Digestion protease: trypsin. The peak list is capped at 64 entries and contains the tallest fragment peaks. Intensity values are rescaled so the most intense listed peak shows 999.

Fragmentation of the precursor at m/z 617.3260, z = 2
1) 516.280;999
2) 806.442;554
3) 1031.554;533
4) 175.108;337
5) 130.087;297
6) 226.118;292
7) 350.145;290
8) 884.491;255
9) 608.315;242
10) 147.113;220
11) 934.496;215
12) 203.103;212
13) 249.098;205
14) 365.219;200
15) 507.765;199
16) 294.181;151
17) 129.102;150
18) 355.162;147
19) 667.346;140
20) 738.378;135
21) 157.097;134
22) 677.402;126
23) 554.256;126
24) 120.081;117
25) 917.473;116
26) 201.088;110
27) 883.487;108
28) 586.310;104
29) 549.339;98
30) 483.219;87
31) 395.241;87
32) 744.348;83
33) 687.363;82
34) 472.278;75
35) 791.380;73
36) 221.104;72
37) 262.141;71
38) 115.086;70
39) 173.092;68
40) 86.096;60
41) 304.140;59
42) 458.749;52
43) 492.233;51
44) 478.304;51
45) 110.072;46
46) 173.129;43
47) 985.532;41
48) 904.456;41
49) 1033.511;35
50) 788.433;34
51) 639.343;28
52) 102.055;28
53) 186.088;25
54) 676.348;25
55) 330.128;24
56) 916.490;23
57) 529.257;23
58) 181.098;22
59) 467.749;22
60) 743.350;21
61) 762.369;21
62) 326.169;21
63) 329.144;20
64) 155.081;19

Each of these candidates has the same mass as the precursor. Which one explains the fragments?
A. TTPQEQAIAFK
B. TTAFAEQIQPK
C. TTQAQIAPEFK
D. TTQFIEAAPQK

A: TTPQEQAIAFK.

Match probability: 99%
Interpreted peaks: 86.096 imm. L/I; 102.055 imm. E; 120.081 imm. F; 129.102 y(1)-18; 130.087 y(1)-17; 147.113 y(1); 175.108 a(2); 203.103 b(2); 226.118 int. PQ; 294.181 y(2); 329.144 int. EQA; 355.162 int. PQE; 365.219 y(3); 458.749 y(8)-18^2+; 467.749 y(8)^2+; 478.304 y(4); 483.219 int. PQEQ; 507.765 y(9)-17^2+; 516.280 y(9)^2+; 549.339 y(5); 554.256 int. PQEQA; 667.346 int. PQEQAI; 677.402 y(6); 788.433 y(7)-18; 806.442 y(7); 916.490 y(8)-18; 917.473 y(8)-17; 934.496 y(8); 1031.554 y(9)